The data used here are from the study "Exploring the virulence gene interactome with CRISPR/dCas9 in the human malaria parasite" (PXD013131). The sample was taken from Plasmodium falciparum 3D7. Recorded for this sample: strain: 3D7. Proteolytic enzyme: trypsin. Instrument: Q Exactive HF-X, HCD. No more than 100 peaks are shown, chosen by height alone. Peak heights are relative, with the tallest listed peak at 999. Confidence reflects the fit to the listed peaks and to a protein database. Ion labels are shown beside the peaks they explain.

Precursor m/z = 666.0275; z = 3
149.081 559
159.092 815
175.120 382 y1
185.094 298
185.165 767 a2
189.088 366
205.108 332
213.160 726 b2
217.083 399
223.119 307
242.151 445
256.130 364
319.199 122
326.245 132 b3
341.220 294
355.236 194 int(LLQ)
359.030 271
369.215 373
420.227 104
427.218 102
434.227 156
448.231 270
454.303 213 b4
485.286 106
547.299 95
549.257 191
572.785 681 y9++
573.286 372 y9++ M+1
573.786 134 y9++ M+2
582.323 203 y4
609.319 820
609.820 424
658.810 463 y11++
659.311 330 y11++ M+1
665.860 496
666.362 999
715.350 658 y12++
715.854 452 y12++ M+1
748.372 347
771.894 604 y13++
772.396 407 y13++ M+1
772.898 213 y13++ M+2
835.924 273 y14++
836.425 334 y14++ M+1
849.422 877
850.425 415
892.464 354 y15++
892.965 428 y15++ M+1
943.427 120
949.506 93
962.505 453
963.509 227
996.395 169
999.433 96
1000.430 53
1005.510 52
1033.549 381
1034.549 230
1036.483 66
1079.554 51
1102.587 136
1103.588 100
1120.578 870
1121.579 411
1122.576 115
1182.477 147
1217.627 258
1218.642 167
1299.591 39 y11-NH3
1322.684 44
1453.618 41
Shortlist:
* VLLQILGDGYINDNHRR [99%]
Mods: none; Molecular formula: C87H142N28O26; Theoretical neutral mass: 1995.0650 Da; Error: -2.2 ppm; Matched intensity: 36%; Bond coverage: 8 of 16; Protein: Heat shock protein 101 (PF3D7_1116800, Q8IIJ8); Position in protein: 722-738
Probably mixed in: IPSALTNSVSWR, charge 2, m/z 665.86; its peaks: 369.215 [b4]; 448.231 [y3]; 547.299 [y4]; 748.372 [y6]; 849.422 [y7]; 962.505 [y8]; 1033.549 [y9]; 1120.578 [y10]; 1217.627 [y11]